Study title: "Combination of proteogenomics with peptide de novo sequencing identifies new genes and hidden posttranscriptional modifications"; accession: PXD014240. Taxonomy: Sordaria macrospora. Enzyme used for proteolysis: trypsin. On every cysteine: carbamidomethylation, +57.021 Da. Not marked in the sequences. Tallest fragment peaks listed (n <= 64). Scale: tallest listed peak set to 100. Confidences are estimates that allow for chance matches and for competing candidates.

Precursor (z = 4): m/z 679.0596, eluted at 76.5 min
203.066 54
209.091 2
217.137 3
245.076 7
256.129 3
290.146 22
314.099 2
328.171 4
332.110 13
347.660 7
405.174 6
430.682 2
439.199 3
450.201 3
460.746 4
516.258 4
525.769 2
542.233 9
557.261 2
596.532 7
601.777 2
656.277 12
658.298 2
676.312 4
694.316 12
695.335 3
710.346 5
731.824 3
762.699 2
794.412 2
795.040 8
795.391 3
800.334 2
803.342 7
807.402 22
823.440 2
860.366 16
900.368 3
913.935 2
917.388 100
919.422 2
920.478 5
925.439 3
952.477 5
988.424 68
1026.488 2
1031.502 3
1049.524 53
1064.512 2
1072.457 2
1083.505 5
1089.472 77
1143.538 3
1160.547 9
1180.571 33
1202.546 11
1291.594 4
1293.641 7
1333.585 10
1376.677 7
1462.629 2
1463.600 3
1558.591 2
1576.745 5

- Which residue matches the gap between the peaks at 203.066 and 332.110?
  It works out to 129.044, which fits glutamate (E) (residue mass 129.043).

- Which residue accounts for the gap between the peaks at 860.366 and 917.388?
  Difference 57.022, in line with glycine (G) (residue mass 57.021).

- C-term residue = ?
  R (arginine).

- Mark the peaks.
  917.388 is y8; 1089.472 is y10; 988.424 is y9; 203.066 is b2; 290.146 is y2; 860.366 is y7; 332.110 is b3; 656.277 is y5; 1202.546 is y11; 1333.585 is y12; 542.233 is y4; 245.076 is internal DE; 803.342 is y6; 405.174 is y3; 900.368 is y8-17; 731.824 is y13(2+); 256.129 is internal PGT; 314.099 is b3-18; 601.777 is y11(2+); 1462.629 is y13; 1072.457 is y10-17; 557.261 is internal PGTTEA; 658.298 is y12-18(2+); 430.682 is y7(2+)

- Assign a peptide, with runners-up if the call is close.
  - SDEPGTTEAHLIEMLTAGGFNHDDR, probability 0.99

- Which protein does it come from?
  Uncharacterized protein (SMACR_03826, A0A8S8ZLJ8), residues 184 to 208.

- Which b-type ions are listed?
  b2 and b3.